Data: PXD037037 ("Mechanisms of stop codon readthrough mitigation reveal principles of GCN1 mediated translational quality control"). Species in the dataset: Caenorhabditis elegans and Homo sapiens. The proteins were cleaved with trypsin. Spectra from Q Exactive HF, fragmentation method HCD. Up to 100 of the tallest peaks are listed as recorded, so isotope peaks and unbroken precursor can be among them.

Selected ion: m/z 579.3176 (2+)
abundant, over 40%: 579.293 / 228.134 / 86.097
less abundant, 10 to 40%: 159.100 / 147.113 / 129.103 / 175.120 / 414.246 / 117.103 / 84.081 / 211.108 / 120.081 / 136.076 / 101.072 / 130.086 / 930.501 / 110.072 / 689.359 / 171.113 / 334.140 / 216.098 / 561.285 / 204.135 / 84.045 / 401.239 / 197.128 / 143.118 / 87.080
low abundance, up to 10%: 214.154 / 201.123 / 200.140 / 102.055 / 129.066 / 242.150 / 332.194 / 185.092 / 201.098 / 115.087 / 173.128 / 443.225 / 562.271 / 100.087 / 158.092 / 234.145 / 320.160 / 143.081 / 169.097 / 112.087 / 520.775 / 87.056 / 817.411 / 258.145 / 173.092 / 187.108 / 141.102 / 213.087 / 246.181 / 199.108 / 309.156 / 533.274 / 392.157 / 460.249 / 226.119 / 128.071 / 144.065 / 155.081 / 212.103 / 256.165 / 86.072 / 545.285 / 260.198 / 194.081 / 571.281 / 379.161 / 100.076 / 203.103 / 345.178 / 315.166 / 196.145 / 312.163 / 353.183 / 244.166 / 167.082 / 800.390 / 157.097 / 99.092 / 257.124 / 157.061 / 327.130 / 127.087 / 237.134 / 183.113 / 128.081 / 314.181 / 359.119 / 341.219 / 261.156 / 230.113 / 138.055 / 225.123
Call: VQLQTQQQGK
Chance of being right: 99%
Modified residues: none
Matched intensity: 34%
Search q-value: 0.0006
Stretches of unproven order: V1-Q2, T5-Q6
What each peak is: 147.113 is y1 +K | 204.135 is y2 +G | 332.194 is y3 +Q | 460.249 is y4 +Q | 689.359 is y6 +TQ | 817.411 is y7 +Q | 930.501 is y8 +L | 228.134 is b2 +VQ | 341.219 is b3 +L | 129.103 is y1-H2O | 130.086 is y1-NH3 | 187.108 is y2-NH3 | 314.181 is y3-H2O | 315.166 is y3-NH3 | 443.225 is y4-NH3 | 571.281 is y5-NH3 | 800.390 is y7-NH3 | 520.775 is y9-H2O^2+ | 211.108 is b2-NH3 | 200.140 is a2 | 84.045 is imm. Q-NH3 | 84.081 is imm. K-NH3 | 86.097 is imm. L/I | 101.072 is imm. Q